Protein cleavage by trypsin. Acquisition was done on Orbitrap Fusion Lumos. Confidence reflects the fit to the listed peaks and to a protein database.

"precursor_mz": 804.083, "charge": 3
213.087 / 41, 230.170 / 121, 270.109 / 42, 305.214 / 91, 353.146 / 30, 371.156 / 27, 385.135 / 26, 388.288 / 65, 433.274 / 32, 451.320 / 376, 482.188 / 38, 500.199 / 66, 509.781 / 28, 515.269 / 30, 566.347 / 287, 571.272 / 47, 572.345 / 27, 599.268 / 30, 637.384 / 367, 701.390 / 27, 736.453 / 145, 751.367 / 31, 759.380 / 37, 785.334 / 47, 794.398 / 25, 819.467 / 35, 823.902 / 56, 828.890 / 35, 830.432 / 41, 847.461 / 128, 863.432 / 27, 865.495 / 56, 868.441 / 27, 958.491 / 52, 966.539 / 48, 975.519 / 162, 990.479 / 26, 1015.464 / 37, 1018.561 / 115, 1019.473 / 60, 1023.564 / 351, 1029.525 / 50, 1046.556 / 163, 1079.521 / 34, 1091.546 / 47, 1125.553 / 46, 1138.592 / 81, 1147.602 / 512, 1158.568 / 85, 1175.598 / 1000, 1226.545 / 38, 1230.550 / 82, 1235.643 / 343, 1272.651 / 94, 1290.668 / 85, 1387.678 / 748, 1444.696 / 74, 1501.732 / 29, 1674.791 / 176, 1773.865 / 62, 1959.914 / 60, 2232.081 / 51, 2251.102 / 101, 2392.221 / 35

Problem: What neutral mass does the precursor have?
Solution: Multiplying (m/z − 1.00728) by 3 gives a neutral mass of 2409.227 Da.

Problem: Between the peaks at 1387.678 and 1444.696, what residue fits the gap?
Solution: The distance between the peaks is 57.018, which fits the residue mass of glycine (G), 57.021.

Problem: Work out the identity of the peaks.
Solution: 451.320 (y1 +K[+304.2071]); 566.347 (y2 +D); 637.384 (y3 +A); 736.453 (y4 +V); 865.495 (y5 +E); 966.539 (y6 +T); 1023.564 (y7 +G); 1138.592 (y8 +D); 1235.643 (y9 +P); 433.274 (b1 +[+304.2071]-Q); 847.461 (b4 +REE); 975.519 (b5 +Q); 1046.556 (b6 +A); 1175.598 (b7 +E); 1272.651 (b8 +P); 1387.678 (b9 +D); 1444.696 (b10 +G); 1674.791 (b12 +TE); 1773.865 (b13 +V); 1959.914 (b15 +AD); 572.345 (b2-NH3); 701.390 (b3-NH3); 830.432 (b4-NH3); 958.491 (b5-NH3); 1029.525 (b6-NH3); 515.269 (b6-NH3++); 1158.568 (b7-NH3); 828.890 (b12-H2O++); 819.467 (a4); 1018.561 (a6); 1147.602 (a7); 213.087 (internal-PD); 270.109 (internal-PDG); 371.156 (internal-PDGT); 500.199 (internal-PDGTE); 599.268 (internal-PDGTEV); 305.214 (whole tag)

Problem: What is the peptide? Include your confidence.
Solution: [+304.2071]-QREEQAEPDGTEVADK[+304.2071]
Assignment confidence: 0.99
Other candidates: n/a

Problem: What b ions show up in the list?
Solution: b1, b4, b5, b6, b7, b8, b9, b10, b12, b13 and b15.